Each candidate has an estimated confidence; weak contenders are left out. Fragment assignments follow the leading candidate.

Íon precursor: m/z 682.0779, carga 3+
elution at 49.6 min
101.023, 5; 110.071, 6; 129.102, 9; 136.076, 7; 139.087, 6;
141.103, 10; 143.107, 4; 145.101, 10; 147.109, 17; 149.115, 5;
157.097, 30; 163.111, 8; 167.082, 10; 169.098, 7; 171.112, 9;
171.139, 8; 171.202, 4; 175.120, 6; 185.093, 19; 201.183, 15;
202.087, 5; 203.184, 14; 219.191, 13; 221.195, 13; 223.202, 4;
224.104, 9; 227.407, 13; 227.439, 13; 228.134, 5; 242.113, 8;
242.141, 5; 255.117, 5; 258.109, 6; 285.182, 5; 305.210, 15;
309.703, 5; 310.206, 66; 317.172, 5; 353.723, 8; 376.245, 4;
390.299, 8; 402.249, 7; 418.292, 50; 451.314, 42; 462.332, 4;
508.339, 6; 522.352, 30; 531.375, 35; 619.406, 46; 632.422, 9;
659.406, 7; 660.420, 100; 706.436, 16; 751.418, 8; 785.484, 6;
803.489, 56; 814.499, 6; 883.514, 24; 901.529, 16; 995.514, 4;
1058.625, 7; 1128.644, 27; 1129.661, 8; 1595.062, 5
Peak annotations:
451.314 y_1 +K(+304.21)
522.352 y_2 +A
619.406 y_3 +P
310.206 y_3 2+
706.436 y_4 +S
353.723 y_4 2+
803.489 y_5 +P
402.249 y_5 2+
418.292 b_1 +(+304.21)-L
531.375 b_2 +L
660.420 b_3 +E
814.499 b_5 +PG
901.529 b_6 +S
1128.644 b_9 +LGG
785.484 y_5-H2O
883.514 b_6-H2O
390.299 a_1
632.422 a_3
141.103 int(PA-CO)
169.098 int(PA)
171.112 int(LG)
228.134 int(LGG)
242.113 int(PGS)
305.210 whole tag
Peptide matches:
  (+304.21)-LLEPGSLGGIPSPAK(+304.21) | 99%
Modifications: an iTRAQ 8-plex tag on the N-terminus and an iTRAQ 8-plex tag on K15
Formula: C79[13C]14H158N22[15N]2O26
Calculated mass: 2043.2189 Da
Precursor error: -3.5 ppm
Protein's organism: Capra hircus
Precursor neutral mass: 2043.212 Da

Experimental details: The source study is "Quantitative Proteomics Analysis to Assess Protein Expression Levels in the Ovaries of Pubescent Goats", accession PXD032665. The sample analysed here came from Capra hircus. Enzymatic digestion was performed using trypsin. The spectra were recorded on Q Exactive HF.